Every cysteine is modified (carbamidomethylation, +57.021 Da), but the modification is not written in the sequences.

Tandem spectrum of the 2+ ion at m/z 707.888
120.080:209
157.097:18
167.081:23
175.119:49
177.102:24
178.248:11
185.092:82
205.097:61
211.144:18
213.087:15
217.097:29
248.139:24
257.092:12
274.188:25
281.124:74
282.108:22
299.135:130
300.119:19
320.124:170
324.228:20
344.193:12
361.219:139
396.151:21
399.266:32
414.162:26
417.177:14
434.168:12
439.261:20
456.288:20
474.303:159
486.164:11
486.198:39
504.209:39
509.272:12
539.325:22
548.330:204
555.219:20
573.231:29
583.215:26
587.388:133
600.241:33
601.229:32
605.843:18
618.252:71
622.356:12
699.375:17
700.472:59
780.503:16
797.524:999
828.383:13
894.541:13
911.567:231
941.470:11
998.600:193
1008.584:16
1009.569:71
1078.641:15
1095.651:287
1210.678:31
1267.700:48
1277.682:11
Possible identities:
1. FGDPSNPLLLSVR 99%
Chemical formula: C64H103N17O19 | Bond coverage: 12 of 12 | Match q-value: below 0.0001 | Observed mass: 1413.761 Da | Order taken from the database: none
Peak annotations:
120.080:209 (imm F)
157.097:18 (int. PS-CO)
167.081:23 (int. PS-H2O)
175.119:49 (y1)
177.102:24 (a2)
178.248:11 (unassigned)
185.092:82 (int. PS)
205.097:61 (b2)
211.144:18 (int. PL)
213.087:15 (int. DP)
217.097:29 (unassigned)
248.139:24 (unassigned)
257.092:12 (unassigned)
274.188:25 (y2)
281.124:74 (int. PSN-H2O)
282.108:22 (int. DPS-H2O)
299.135:130 (int. PSN)
300.119:19 (int. DPS)
320.124:170 (b3)
324.228:20 (int. PLL)
344.193:12 (y3-NH3)
361.219:139 (y3)
396.151:21 (unassigned)
399.266:32 (y7++)
414.162:26 (int. DPSN)
417.177:14 (b4)
434.168:12 (unassigned)
439.261:20 (unassigned)
456.288:20 (y8++)
474.303:159 (y4)
486.164:11 (unassigned)
486.198:39 (b5-H2O)
504.209:39 (b5)
509.272:12 (int. PSNPL)
539.325:22 (y10-H2O++)
548.330:204 (y10++)
555.219:20 (unassigned)
573.231:29 (unassigned)
583.215:26 (unassigned)
587.388:133 (y5)
600.241:33 (b6-H2O)
601.229:32 (b6-NH3)
605.843:18 (y11++)
618.252:71 (b6)
622.356:12 (int. PSNPLL)
699.375:17 (precursor-NH3++)
700.472:59 (y6)
780.503:16 (y7-NH3)
797.524:999 (y7)
828.383:13 (b8)
894.541:13 (y8-NH3)
911.567:231 (y8)
941.470:11 (b9)
998.600:193 (y9)
1008.584:16 (unassigned)
1009.569:71 (unassigned)
1078.641:15 (unassigned)
1095.651:287 (y10)
1210.678:31 (y11)
1267.700:48 (y12)
1277.682:11 (unassigned)

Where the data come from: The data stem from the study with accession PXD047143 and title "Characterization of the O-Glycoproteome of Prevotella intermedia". Source organism: Prevotella intermedia ATCC 25611 = DSM 20706. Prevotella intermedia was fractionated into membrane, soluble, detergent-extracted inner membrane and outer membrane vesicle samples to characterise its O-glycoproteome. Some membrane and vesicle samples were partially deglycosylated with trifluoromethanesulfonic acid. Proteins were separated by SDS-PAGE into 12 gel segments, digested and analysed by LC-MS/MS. The sample: strain: ATCC 25611. Proteins were subjected to digestion with trypsin. Note that the instrument was Orbitrap Fusion Lumos.